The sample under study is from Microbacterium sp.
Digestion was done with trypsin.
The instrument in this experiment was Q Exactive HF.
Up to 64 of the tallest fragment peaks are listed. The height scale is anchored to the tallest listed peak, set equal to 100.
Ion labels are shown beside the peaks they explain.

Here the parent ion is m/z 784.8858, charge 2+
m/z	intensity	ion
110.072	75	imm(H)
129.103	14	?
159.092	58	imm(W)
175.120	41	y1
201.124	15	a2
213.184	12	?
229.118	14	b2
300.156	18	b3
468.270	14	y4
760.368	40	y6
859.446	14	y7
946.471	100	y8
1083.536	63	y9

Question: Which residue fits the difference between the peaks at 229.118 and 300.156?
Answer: Observed difference: 71.038. Matching residue: alanine (A). Residue mass: 71.037.

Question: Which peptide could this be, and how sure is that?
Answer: EVAWHSVYEVGHR (confidence 99%)

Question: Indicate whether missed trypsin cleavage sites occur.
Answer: None.

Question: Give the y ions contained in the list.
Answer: y1, y4, y6, y7, y8 and y9.

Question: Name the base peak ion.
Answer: m/z: 946.471 | Ion: y8 | Description: the last 8 residues (SVYEVGHR), charge 1+